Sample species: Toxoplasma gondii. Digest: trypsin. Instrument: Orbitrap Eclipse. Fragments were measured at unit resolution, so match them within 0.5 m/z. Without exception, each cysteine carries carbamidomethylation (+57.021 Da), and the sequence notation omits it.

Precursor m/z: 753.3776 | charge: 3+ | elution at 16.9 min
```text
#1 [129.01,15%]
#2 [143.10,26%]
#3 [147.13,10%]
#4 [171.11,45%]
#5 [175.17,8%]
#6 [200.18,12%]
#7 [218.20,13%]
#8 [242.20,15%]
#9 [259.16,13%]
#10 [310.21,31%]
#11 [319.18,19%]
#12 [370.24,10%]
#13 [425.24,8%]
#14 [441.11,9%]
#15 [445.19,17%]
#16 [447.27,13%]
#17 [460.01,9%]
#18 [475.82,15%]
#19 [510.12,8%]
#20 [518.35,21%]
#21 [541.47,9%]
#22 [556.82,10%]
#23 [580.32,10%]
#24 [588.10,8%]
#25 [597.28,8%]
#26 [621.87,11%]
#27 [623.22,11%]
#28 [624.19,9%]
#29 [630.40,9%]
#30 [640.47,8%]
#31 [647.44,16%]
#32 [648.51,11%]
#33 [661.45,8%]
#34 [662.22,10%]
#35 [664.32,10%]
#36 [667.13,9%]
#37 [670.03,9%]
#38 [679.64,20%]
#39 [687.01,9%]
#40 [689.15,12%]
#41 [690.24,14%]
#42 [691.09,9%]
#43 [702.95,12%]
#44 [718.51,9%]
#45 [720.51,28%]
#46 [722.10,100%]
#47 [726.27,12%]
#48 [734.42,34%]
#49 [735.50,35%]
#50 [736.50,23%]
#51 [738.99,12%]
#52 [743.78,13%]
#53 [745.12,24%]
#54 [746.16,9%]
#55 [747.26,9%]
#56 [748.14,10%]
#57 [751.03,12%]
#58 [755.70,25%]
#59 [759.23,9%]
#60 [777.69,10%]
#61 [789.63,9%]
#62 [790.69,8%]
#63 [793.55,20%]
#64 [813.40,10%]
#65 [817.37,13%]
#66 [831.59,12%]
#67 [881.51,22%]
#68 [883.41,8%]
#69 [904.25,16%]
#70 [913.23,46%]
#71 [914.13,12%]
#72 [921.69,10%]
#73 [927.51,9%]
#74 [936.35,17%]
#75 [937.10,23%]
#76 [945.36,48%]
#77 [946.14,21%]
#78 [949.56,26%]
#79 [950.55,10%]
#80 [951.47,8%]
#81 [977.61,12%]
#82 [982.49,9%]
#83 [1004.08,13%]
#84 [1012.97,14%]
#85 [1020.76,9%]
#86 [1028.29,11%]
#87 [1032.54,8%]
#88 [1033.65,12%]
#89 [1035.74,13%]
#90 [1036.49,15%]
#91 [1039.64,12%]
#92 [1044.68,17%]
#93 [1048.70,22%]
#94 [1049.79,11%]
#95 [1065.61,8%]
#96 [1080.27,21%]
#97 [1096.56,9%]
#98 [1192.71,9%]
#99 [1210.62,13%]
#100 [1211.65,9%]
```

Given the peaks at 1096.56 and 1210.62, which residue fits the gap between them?
They sit 114.06 apart, and that matches asparagine (N) (residue mass 114.04).

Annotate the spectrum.
- 147.13: y1
- 218.20: y2
- 319.18: y3
- 447.27: y4
- 518.35: y5
- 647.44: y6
- 734.42: y7
- 881.51: y8
- 982.49: y9
- 1039.64: y10
- 1096.56: y11
- 1210.62: y12
- 945.36: y18 2+
- 1044.68: y20 2+
- 1080.27: y21 2+
- 171.11: b2
- 242.20: b3
- 370.24: b4
- 720.51: b7
- 949.56: b9
- 1048.70: b10
- 143.10: a2
- 950.55: b9 13C
- 1049.79: b10 13C
- 1211.65: y12 13C

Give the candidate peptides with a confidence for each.
VAAQPRPTQVNGGTM(+15.99)SEAQTAK, probability 0.99

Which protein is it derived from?
NLI interacting factor family phosphatase (TGME49_202550, S8F348), residues 1256 to 1277.

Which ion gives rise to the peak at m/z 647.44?
m/z 647.44 = y6; the last 6 residues (EAQTAK), charge 1+.

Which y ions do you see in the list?
y1, y2, y3, y4, y5, y6, y7, y8, y9, y10, y11, y12, y18, y20 and y21.